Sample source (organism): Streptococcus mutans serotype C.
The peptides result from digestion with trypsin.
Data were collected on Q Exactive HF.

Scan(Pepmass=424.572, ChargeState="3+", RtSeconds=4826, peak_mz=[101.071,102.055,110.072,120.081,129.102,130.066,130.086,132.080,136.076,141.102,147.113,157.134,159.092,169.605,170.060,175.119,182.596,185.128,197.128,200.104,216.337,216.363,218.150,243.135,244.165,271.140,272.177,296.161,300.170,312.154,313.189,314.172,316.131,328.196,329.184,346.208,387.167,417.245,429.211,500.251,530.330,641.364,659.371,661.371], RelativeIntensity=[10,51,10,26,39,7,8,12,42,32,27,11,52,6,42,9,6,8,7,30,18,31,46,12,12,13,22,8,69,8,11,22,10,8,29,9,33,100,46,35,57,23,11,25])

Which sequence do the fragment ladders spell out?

Taking the precursor at m/z 424.572 with its charge of 3+, we get a neutral mass of 1270.694 Da.

The y series goes from the C-terminus, and its starting value is water plus a proton (19.018):
y1 147.113: +128.095 = K
y2 218.150: +71.037 = A
y3 346.208: +128.058 = Q
y4 417.245: +71.037 = A
y5 530.330: +113.085 = L/I
y6 659.371: +129.041 = E
What is left from the last y ion to MH+: 612.33 = an unread stretch

b series, read from the N-terminus, starting from a proton (1.007):
b2 300.170: +299.163 = a gap that could be L/I + W
b3 429.211: +129.041 = E
b4 500.251: +71.040 = A

Across the two ladders, b 500.251 to the complement of y 659.371: 113.09 = L/I

Sequence with mass gaps: [299.163]EALELAQAK. L is written for L/I.

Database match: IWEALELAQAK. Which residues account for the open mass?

IW accounts for the 299.163 gap (calc. 299.163).
Peptide mass: 1270.692 Da (calculated).

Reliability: 0.99
Annotated peaks: y1 = 147.113 | y2 = 218.150 | y3 = 346.208 | y4 = 417.245 | y5 = 530.330 | y6 = 659.371 | b2 = 300.170 | b3 = 429.211 | b4 = 500.251 | y1-18 = 129.102 | y1-17 = 130.086 | y3-18 = 328.196 | y3-17 = 329.184 | y6-18 = 641.364 | a2 = 272.177 | internal AL-28 = 157.134 | internal AL = 185.128 | internal AQ = 200.104 | internal LE = 243.135 | internal AQA = 271.140 | internal EAL-18 = 296.161 | internal LAQ = 313.189 | internal EAL = 314.172 | internal WE = 316.131 | internal WEA = 387.167 | immonium Q = 101.071 | immonium E = 102.055 | immonium W = 159.092